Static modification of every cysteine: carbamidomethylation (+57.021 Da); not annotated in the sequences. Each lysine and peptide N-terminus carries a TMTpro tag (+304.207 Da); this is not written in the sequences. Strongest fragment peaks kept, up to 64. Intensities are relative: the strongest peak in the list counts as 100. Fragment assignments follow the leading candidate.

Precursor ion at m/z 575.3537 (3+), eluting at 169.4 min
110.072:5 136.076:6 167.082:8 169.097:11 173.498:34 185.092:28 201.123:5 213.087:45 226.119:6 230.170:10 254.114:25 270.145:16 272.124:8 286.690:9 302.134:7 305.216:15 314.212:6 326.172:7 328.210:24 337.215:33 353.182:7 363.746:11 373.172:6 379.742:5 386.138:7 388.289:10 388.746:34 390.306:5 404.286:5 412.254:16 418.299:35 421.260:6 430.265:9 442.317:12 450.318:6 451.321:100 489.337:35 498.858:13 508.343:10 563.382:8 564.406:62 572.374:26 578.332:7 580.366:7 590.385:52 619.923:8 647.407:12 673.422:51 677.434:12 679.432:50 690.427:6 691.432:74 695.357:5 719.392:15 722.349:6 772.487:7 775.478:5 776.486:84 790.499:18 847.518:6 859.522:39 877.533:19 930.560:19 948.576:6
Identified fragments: 451.321 -> y1, 776.486 -> y4, 691.432 -> b4, 564.406 -> y2, 590.385 -> b3, 673.422 -> b4-H2O, 679.432 -> y3, 213.087 -> internal PD, 859.522 -> b6-H2O, 489.337 -> b2, 418.299 -> b1, 388.746 -> y4++, 185.092 -> internal PD-CO, 572.374 -> b3-H2O, 877.533 -> b6, 930.560 -> b7-H2O, 790.499 -> b5, 305.216 -> cleaved tag, 169.097 -> internal AP, 772.487 -> b5-H2O, 326.172 -> internal PDL, 948.576 -> b7, 847.518 -> y5, 390.306 -> a1, 379.742 -> y4-H2O++, 201.123 -> internal TV
Shortlist:
- LATTVSAPDLK [0.99]
PTMs: only the fixed ones; Formula: C65[13C]14H136N14[15N]4O23; Calculated mass: 1723.0377 Da; Precursor mass error: +0.9 ppm; Matched intensity: 67%; Cleavages seen: 10 of 10; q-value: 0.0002

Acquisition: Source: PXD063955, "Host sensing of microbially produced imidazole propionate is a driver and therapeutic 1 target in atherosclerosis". The sample originates from Mus musculus. Cells lysed in 2% SDS/TCEP buffer with protease and phosphatase inhibitors, boiled, clarified; protein digested and analysed by LC-MS/MS on an Orbitrap Fusion, likely isobaric-labelled multiplexes with peptide fractions. Enzyme: trypsin. Spectra were acquired by HCD fragmentation; the instrument was Orbitrap Fusion.